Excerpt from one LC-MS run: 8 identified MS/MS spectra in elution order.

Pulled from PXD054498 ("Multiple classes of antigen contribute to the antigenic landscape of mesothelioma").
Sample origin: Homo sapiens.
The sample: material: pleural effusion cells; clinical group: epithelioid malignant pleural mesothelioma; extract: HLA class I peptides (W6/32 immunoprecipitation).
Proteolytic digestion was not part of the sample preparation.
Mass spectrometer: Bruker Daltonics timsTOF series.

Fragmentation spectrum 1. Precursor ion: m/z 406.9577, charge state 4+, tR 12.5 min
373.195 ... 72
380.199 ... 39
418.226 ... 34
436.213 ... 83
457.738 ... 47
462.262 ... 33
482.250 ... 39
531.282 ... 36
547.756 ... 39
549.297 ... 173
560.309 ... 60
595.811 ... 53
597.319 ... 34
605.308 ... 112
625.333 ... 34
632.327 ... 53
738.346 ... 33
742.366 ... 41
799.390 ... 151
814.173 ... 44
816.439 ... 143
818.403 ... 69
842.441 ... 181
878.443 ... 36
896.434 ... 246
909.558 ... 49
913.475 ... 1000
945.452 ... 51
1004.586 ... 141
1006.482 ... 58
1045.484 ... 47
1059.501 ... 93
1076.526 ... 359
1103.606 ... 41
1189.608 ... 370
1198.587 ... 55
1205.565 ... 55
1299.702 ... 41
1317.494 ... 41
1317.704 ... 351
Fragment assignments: 380.20 [y6^2+], 1076.53 [y9 +YPG], 1189.61 [y10 +I], 1317.70 [y11 +K], 436.21 [b4], 549.30 [b5 +I], 605.31 [y5-17], 742.37 [y6-17], 799.39 [y7-17], 896.43 [y8-17], 1059.50 [y9-17], 531.28 [b5-18], 1198.59 [b11-18], 462.26 [int. GYKI]
Putative peptide: SGYKIYPGHGRRYA
P(correct): 90%
Chemical formula: C74H109N23O19
Theoretical neutral mass: 1623.8270 Da

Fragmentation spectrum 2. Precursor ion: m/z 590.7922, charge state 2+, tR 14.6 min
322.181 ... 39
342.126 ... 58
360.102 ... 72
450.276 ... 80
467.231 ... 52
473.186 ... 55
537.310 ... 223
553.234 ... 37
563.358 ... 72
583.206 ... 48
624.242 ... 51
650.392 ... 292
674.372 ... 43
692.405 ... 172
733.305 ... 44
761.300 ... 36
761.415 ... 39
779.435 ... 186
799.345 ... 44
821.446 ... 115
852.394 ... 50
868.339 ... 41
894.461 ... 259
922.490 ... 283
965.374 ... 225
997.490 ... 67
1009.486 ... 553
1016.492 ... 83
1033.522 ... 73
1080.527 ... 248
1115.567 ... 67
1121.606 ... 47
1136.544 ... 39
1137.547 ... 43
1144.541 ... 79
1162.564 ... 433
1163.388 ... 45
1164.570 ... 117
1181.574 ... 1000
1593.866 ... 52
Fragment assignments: 322.18 [y2 +RF], 450.28 [y3 +K], 563.36 [y4 +L], 692.41 [y5 +E], 821.45 [y6 +E], 922.49 [y7 +T], 1033.52 [y8-18], 342.13 [b3-18], 997.49 [b8-18]
Putative peptide: EETEELKRF
P(correct): 99%
Chemical formula: C51H81N13O19
Theoretical neutral mass: 1179.5772 Da

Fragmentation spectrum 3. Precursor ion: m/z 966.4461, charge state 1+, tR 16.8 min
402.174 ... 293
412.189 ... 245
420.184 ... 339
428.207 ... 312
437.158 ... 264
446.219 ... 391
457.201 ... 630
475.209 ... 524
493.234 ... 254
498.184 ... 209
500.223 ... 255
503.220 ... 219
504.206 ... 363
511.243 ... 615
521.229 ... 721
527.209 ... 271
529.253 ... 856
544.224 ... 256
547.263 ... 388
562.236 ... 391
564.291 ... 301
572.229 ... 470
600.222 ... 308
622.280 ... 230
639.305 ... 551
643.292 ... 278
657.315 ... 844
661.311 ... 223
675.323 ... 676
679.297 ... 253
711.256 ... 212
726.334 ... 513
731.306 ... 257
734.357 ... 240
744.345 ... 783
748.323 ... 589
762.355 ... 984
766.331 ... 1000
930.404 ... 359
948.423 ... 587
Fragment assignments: 420.18 [y3 +QSW], 521.23 [y4 +T], 622.28 [y5 +T], 679.30 [y6 +G], 766.33 [y7 +S], 446.22 [b5], 547.26 [b6 +T], 675.32 [b7 +Q], 762.36 [b8 +S], 402.17 [y3-18], 503.22 [y4-18], 504.21 [y4-17], 748.32 [y7-18], 428.21 [b5-18], 529.25 [b6-18], 657.32 [b7-18], 744.35 [b8-18], 734.36 [a8], 948.42 [prec-18]
Putative peptide: TVSGTTQSW
P(correct): 99%
Chemical formula: C41H63N11O16
Theoretical neutral mass: 965.4454 Da

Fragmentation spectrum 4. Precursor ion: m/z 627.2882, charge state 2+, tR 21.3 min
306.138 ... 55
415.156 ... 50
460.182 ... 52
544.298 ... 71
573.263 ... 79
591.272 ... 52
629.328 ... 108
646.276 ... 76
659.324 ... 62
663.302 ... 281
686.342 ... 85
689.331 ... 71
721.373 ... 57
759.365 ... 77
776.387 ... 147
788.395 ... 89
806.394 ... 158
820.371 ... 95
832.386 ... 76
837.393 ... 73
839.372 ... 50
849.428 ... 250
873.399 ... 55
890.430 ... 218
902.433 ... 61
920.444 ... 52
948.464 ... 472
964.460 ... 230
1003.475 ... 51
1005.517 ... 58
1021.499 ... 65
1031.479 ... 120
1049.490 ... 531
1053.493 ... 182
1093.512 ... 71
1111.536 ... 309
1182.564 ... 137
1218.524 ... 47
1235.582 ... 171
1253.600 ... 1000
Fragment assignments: 663.30 [y5], 776.39 [y6 +I], 890.43 [y7 +N], 1053.49 [y8 +Y], 591.27 [b5], 806.39 [b7 +KS], 920.44 [b8 +N], 1049.49 [b9 +E], 646.28 [y5-17], 759.37 [y6-17], 873.40 [y7-17], 460.18 [b4-18], 573.26 [b5-18], 788.40 [b7-18], 902.43 [b8-18], 1031.48 [b9-18], 1021.50 [a9]
Putative peptide: EAYNIKSNEW
P(correct): 99%
Chemical formula: C56H80N14O19
Theoretical neutral mass: 1252.5724 Da
Probably co-isolated: AAFDQRMKTW [z=2] - 306.14 [y2], 689.33 [b6], 721.37 [y5], 820.37 [b7], 849.43 [y6], 948.46 [b8], 964.46 [y7], 1111.54 [y8], 1182.56 [y9]

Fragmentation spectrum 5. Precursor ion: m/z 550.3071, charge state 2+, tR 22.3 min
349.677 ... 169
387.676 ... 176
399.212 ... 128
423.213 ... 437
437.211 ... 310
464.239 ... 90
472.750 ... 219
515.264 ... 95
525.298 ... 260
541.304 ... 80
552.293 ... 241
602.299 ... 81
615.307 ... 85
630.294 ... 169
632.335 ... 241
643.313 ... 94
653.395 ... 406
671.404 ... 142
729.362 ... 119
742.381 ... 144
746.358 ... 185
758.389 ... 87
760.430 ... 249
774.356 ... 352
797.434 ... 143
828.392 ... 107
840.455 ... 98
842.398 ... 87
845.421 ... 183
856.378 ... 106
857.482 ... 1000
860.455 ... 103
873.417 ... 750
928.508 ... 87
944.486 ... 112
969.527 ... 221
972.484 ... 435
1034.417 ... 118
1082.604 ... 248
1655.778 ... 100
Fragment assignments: 632.34 [y5], 760.43 [y6 +K], 857.48 [y7 +P], 525.30 [b5], 615.31 [y5-17], 840.46 [y7-17], 541.30 [prec-18^2+], 653.40 [int. PKGIEK]
Putative peptide: EIPKGIEKW
P(correct): 99%
Chemical formula: C52H82N12O14
Theoretical neutral mass: 1098.6073 Da

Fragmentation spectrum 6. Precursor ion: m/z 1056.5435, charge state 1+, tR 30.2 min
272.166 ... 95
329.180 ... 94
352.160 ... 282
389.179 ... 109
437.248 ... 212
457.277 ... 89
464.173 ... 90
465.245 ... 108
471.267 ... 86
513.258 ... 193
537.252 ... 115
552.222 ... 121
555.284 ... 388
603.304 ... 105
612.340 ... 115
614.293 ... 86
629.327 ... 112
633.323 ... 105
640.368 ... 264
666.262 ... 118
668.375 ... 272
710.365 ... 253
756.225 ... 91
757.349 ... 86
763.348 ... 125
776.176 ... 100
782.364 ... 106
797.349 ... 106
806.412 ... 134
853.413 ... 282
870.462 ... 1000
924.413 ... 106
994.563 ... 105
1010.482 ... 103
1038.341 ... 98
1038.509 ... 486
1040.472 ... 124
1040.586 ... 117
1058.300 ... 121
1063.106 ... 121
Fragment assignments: 389.18 [y3 +PSW], 870.46 [y7], 555.28 [b5], 668.38 [b6 +L], 853.41 [y7-17], 1038.51 [prec-18]
Putative peptide: SVPRDLPSW
P(correct): 90%
Chemical formula: C48H73N13O14
Theoretical neutral mass: 1055.5400 Da

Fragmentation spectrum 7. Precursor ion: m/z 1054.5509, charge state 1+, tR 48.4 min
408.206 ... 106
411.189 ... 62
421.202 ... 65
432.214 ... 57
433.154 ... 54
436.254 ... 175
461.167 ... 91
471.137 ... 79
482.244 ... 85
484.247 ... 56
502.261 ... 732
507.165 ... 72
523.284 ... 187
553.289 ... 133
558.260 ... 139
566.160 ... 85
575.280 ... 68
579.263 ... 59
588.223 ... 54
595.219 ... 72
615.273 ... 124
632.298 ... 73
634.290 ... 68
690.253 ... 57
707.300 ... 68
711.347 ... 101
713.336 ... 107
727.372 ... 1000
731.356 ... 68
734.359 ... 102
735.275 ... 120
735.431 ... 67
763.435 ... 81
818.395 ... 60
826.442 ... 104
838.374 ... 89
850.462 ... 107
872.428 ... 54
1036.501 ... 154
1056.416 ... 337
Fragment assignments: 502.26 [y4], 727.37 [y6 +PQ], 826.44 [y7 +V], 553.29 [b5], 763.44 [b7 +PL], 850.46 [b8 +S], 484.25 [y4-18], 735.43 [a7], 436.25 [int. PQPL], 523.28 [int. PQPLS]
Putative peptide: VEVPQPLSW
P(correct): 99%
Chemical formula: C50H75N11O14
Theoretical neutral mass: 1053.5495 Da

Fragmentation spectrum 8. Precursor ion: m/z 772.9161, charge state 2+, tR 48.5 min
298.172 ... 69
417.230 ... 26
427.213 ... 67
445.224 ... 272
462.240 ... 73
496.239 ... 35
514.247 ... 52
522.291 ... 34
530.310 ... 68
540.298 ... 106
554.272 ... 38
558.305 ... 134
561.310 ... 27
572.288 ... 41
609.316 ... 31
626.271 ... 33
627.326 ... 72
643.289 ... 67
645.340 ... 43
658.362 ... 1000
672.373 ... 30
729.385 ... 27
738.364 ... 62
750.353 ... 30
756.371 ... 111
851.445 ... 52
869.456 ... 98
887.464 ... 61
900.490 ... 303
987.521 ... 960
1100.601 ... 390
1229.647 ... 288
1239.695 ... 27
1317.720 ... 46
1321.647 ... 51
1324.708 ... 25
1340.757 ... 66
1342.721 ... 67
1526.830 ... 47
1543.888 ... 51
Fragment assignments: 462.24 [y3 +RTW], 561.31 [y4 +V], 658.36 [y5 +P], 900.49 [y7 +EL], 987.52 [y8 +S], 1100.60 [y9 +I], 1229.65 [y10 +E], 1342.72 [y11 +I], 445.22 [b4], 558.31 [b5 +I], 645.34 [b6 +S], 887.46 [b8 +EL], 1239.70 [b11 +PVR], 1340.76 [b12 +T], 1324.71 [y11-18], 298.17 [b3-18], 427.21 [b4-18], 540.30 [b5-18], 627.33 [b6-18], 756.37 [b7-18], 869.46 [b8-18], 417.23 [a4], 530.31 [a5]
Putative peptide: TTIEISELPVRTW
P(correct): 99%
Chemical formula: C70H113N17O22
Theoretical neutral mass: 1543.8246 Da